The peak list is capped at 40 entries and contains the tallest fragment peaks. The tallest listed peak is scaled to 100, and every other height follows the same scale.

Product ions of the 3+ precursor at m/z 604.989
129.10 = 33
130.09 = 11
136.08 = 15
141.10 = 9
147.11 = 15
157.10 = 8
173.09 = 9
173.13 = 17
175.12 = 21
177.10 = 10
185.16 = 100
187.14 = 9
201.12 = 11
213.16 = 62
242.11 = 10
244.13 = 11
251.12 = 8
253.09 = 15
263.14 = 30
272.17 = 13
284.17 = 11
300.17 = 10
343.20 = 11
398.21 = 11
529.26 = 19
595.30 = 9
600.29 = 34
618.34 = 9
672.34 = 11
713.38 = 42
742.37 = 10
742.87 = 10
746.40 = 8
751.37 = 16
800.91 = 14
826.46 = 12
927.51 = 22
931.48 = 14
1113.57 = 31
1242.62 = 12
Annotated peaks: 185.16 -> a2+; 213.16 -> b2+; 713.38 -> y6+; 600.29 -> y5+; 129.10 -> y1-H2O+; 1113.57 -> y10+; 927.51 -> y8+; 529.26 -> y4+; 751.37 -> y14++; 147.11 -> y1+; 800.91 -> y15++; 1242.62 -> y11+; 826.46 -> y7+; 284.17 -> y2+; 398.21 -> y3+; 130.09 -> y1-NH3+; 672.34 -> y12++; 742.87 -> y14-NH3++; 742.37 -> y14-H2O++; 157.10 -> internal VG
Top candidate: VLVGTTEGETILAMNHK
Reliability: firm, 99%
PTMs: none
Elemental formula: C78H133N21O26S
Calculated monoisotopic mass: 1811.9451 Da
Precursor neutral mass: 1811.945 Da

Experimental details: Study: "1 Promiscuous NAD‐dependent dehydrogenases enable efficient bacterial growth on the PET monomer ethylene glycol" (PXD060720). The sample is from Paracoccus denitrificans SD1. Sample details: material: cells. Digestion was done with trypsin. Peptides were fragmented with HCD and the spectra were recorded on Orbitrap Exploris 480.